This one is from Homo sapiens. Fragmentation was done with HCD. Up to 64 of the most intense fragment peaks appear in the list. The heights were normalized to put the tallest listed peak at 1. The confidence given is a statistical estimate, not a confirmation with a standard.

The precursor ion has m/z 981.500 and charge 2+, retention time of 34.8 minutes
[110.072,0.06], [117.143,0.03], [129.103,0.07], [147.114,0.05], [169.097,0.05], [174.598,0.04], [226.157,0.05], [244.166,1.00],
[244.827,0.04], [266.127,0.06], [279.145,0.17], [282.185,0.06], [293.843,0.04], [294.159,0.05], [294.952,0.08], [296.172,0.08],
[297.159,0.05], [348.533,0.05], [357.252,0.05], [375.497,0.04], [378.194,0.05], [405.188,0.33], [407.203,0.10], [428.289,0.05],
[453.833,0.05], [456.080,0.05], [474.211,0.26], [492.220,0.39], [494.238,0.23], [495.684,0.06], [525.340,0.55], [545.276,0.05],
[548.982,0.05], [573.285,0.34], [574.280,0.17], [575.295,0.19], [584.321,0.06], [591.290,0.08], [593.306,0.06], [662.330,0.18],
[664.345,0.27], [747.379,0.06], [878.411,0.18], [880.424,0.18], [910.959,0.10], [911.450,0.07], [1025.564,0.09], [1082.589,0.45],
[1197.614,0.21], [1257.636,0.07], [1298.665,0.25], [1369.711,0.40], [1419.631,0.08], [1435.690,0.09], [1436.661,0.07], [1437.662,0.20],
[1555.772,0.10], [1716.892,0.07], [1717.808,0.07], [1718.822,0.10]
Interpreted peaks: 147.114 y1, 244.166 y2, 357.252 y3, 428.289 y4, 525.340 y5, 1025.564 y10, 1082.589 y11, 1197.614 y12, 1298.665 y13, 1369.711 y14, 910.959 y18++, 279.145 b2, 407.203 b3, 494.238 b4, 593.306 b5, 664.345 b6, 880.424 b8, 1437.662 b14, 1718.822 b17, 129.103 y1-H2O, 226.157 y2-H2O, 575.295 b5-H2O, 747.379 b7-H2O, 169.097 int(PA), 266.127 int(HQ), 297.159 int(QPA), 110.072 imm(H)
Rank 1: [+42.0106]-VHQSVATDGPSSTQPALPK (prob. 0.99)
Formula: C84H136N24O30 | Calculated monoisotopic mass: 1960.9854 Da | Explained intensity: 60% | Cleavages seen: 14 of 18 | Protein: NADH dehydrogenase [ubiquinone] iron-sulfur protein 7, mitochondrial (NDUFS7, O75251) | Residues: 30-48 | Organism: Homo sapiens | Stretches of unproven order: P10-Q14